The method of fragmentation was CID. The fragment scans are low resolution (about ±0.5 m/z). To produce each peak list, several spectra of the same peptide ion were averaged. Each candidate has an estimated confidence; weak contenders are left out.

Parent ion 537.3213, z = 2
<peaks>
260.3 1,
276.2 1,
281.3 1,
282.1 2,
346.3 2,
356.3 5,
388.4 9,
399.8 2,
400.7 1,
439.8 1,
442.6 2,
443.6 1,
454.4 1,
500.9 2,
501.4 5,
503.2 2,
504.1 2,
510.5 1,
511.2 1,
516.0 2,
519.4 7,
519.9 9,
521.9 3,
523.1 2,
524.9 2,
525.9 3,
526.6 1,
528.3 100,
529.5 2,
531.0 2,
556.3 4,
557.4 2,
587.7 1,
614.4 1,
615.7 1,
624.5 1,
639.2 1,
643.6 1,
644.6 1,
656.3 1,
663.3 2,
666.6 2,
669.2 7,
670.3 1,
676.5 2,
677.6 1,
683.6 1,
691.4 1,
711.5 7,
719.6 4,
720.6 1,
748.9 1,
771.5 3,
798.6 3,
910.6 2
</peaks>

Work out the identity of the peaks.
356.3 is y6^2+, 388.4 is y3, 399.8 is y7^2+, 501.4 is y4, 528.3 is prec-H2O^2+, 556.3 is b5-NH3, 557.4 is b5-NH3 M+1, 711.5 is y6, 798.6 is y7, 910.6 is b8-NH3

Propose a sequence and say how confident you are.
QFSPIIQLK
Posterior probability: 0.99